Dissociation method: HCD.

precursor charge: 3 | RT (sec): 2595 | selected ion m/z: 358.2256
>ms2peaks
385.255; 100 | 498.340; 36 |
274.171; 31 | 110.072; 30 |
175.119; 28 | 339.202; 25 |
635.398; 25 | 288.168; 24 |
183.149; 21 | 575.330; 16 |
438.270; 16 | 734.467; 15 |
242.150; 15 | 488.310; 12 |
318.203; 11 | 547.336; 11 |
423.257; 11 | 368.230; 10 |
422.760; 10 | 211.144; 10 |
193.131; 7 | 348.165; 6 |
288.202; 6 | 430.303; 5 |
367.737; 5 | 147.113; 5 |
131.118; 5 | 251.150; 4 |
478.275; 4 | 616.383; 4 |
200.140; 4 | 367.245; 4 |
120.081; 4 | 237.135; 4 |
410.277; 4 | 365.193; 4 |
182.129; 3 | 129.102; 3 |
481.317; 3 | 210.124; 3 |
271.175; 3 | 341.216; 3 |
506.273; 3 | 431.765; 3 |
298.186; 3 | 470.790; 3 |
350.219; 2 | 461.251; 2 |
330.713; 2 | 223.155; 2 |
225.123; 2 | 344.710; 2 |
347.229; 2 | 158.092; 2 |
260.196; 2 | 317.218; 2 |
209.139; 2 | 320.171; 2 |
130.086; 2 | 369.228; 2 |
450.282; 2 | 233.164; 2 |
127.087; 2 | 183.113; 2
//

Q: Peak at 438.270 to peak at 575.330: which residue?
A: The separation is 137.060, consistent with histidine (H) at residue mass 137.059.

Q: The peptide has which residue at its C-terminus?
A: R, arginine.

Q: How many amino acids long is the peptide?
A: It contains 9 residues.

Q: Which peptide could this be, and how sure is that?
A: {"PLQVHLPLR": 0.99}

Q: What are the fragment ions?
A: 110.072 is imm. H; 158.092 is y1-NH3; 175.119 is y1; 183.149 is a2; 193.131 is y3²⁺; 209.139 is internal VH-CO; 211.144 is b2; 223.155 is internal HL-CO; 237.135 is internal VH; 242.150 is internal LQ; 251.150 is internal HL; 271.175 is y2-NH3; 288.168 is b5²⁺; 288.202 is y2; 318.203 is y5²⁺; 339.202 is b3; 341.216 is internal LQV; 344.710 is b6²⁺; 350.219 is internal VHL; 365.193 is internal QVH; 367.245 is y3-H2O; 367.737 is y6²⁺; 368.230 is y3-NH3; 385.255 is y3; 410.277 is a4; 423.257 is y7-NH3²⁺; 431.765 is y7²⁺; 438.270 is b4; 478.275 is internal LQVH; 481.317 is y4-NH3; 488.310 is y8²⁺; 498.340 is y4; 547.336 is a5; 575.330 is b5; 635.398 is y5; 734.467 is y6

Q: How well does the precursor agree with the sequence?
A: The expected m/z is 358.2257, making the error -0.3 ppm.

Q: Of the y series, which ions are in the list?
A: y1, y2, y3, y4, y5, y6, y7 and y8.

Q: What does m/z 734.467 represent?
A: The ion y6 gives the peak at m/z 734.467; it corresponds to the last 6 residues (VHLPLR), charge 1+.